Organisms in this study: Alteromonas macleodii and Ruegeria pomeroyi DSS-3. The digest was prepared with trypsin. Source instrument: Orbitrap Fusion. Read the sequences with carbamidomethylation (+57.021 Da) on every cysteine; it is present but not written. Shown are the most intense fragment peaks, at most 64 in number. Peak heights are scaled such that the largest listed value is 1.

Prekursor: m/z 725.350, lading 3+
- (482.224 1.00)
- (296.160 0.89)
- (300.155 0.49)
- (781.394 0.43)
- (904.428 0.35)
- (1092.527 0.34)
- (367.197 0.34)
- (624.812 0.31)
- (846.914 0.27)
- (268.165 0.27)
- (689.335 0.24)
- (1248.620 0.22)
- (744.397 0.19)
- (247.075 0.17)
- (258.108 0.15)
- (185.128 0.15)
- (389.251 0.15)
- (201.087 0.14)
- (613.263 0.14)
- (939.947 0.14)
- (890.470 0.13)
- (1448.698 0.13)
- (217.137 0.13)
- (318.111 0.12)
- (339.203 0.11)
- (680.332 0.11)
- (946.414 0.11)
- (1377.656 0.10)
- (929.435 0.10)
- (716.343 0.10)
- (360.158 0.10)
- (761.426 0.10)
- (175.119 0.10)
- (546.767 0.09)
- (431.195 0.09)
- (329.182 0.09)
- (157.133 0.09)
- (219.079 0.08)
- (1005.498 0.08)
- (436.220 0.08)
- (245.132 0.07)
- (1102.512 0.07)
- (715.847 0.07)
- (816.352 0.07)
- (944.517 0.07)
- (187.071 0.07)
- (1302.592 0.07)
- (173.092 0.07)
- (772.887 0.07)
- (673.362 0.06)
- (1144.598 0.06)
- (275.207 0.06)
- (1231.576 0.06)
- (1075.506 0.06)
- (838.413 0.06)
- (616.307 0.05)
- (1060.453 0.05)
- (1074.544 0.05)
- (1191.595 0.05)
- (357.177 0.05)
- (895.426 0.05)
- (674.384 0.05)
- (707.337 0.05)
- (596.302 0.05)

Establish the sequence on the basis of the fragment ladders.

From precursor m/z 725.350 and charge 3+, the neutral mass comes to 2173.028 Da.

From the C-terminus, the y series, with water plus one proton (19.018) as its origin:
y2 275.207: +256.189 = perhaps K + K
y3 389.251: +114.044 = N
y 761.426: +372.175 = perhaps W + W
y 890.470: +129.044 = E
y 1005.498: +115.028 = D
y 1092.527: +87.029 = S
y 1191.595: +99.068 = V
y 1248.620: +57.025 = G
y 1377.656: +129.036 = E
y 1448.698: +71.042 = A
Last y ion to whole peptide (MH+): 725.34 = a gap, not read here

Here is the b series, read from the N-terminus and starting from a proton (1.007):
b 296.160: +295.153 = a gap, not read here
b 367.197: +71.037 = A
b 482.224: +115.027 = D
b 613.263: +131.039 = M

Joining the ladders at b 613.263 and y 1448.698: 113.08 = L/I

Reading, N- to C-terminus: [295.153 Da]ADMLAEGVSDE[372.175 Da]N[256.189 Da] (unresolved stretches are given as masses). Mass does not tell L from I, so L stands for either.

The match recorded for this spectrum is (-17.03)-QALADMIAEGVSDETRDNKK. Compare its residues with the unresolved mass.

- (-17.03)-QAL: calculated 295.153, observed 295.153
- TRD: calculated 372.176, observed 372.175
- KK: calculated 256.190, observed 256.189
Total: 2173.032 Da calculated, 2173.028 Da from the precursor.

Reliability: 0.99
Marked peaks:
b5+ 482.224
b3+ 296.160
int. LAD 300.155
y14++ 781.394
y16++ 904.428
y9+ 1092.527
b4+ 367.197
y11++ 624.812
y15++ 846.914
a3+ 268.165
y12++ 689.335
y11+ 1248.620
y6-NH3+ 744.397
int. DM 247.075
int. AEG 258.108
int. AL 185.128
y3+ 389.251
int. AE 201.087
b6+ 613.263
y17++ 939.947
y7+ 890.470
y13+ 1448.698
int. MI-CO 217.137
int. ADM 318.111
a4+ 339.203
y12-H2O++ 680.332
y12+ 1377.656
y13-NH3++ 716.343
int. DMI 360.158
y6+ 761.426
y9++ 546.767
int. LADM 431.195
int. AL-CO 157.133
int. DM-CO 219.079
y8+ 1005.498
int. MI 245.132
y13-H2O++ 715.847
int. AD 187.071
int. AE-CO 173.092
y14-NH3++ 772.887
y2+ 275.207
y9-NH3+ 1075.506
y10+ 1191.595
int. AEGV 357.177
y16-H2O++ 895.426
y10++ 596.302
Probably mixed in: KPEM(+15.99)DAQLVAESIAQQLER, 3+, precursor 724.70. Ions: y1+ 175.119, y5+ 673.362, b7+ 816.352, b8+ 929.435, y8+ 944.517, y10+ 1144.598